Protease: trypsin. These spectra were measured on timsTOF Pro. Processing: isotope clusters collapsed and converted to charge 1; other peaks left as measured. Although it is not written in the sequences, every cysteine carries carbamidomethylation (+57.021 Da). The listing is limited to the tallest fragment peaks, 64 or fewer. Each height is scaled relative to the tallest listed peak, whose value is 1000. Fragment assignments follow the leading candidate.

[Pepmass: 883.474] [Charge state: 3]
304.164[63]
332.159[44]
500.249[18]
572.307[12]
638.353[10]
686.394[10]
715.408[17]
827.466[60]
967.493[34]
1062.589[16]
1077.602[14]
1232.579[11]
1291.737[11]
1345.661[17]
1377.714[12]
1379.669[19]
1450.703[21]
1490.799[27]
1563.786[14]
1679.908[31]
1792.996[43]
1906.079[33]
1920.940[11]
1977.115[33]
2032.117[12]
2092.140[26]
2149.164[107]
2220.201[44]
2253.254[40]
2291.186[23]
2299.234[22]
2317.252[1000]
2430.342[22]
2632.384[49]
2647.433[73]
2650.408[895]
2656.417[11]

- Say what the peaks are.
  827.466 -> y8; 1077.602 -> y10 +HL; 1291.737 -> y12 +TI; 1679.908 -> y15 +QM[Oxidation]I; 1792.996 -> y16 +L; 1906.079 -> y17 +L; 1977.115 -> y18 +A; 2092.140 -> y19 +D; 2149.164 -> y20 +G; 2220.201 -> y21 +A; 2317.252 -> y22 +P; 2430.342 -> y23 +L; 332.159 -> b2 +W[Dioxidation]L; 500.249 -> b4 +PA; 2253.254 -> y22-64; 2299.234 -> y22-18; 304.164 -> a2

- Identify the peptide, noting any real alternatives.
  W[Dioxidation]LPAGDALLQM[Oxidation]ITIHLPSPVTAQK
Reliability: 90%

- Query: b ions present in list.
  b2 and b4.

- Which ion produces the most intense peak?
  The peak at m/z 2317.252 comes from y22, that is, the last 22 residues (PAGDALLQMITIHLPSPVTAQK), charge 1+.

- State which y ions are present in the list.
  y8, y10, y12, y15, y16, y17, y18, y19, y20, y21, y22 and y23.

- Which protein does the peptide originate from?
  Elongation factor 2 (Eef2, P58252), residues 343 to 366.